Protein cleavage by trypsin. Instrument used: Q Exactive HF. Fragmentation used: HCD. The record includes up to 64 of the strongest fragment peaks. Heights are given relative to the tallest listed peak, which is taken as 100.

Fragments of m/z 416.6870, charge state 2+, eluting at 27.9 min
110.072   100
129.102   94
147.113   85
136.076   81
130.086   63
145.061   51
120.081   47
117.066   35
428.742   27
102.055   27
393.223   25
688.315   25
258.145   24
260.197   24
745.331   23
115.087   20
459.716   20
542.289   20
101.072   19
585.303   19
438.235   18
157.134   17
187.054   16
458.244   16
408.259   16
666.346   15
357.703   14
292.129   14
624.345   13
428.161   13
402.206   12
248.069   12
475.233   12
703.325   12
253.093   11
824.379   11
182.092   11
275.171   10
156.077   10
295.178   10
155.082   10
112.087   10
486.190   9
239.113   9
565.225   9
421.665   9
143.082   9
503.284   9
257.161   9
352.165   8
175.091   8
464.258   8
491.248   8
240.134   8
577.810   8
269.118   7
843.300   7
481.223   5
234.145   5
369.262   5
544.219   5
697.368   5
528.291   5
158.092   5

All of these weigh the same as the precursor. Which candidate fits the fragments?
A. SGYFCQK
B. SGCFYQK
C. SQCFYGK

Best fit: B
Matches among the b and y ions: 5 for A, 8 for B and 2 for C.

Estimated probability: 99%
Assignments: 101.072 Q immonium, 117.066 a2, 120.081 F immonium, 129.102 y1-H2O, 130.086 y1-NH3, 136.076 Y immonium, 145.061 b2, 147.113 y1, 248.069 b3, 257.161 y2-H2O, 258.145 y2-NH3, 275.171 y2, 438.235 y3, 585.303 y4, 688.315 y5, 745.331 y6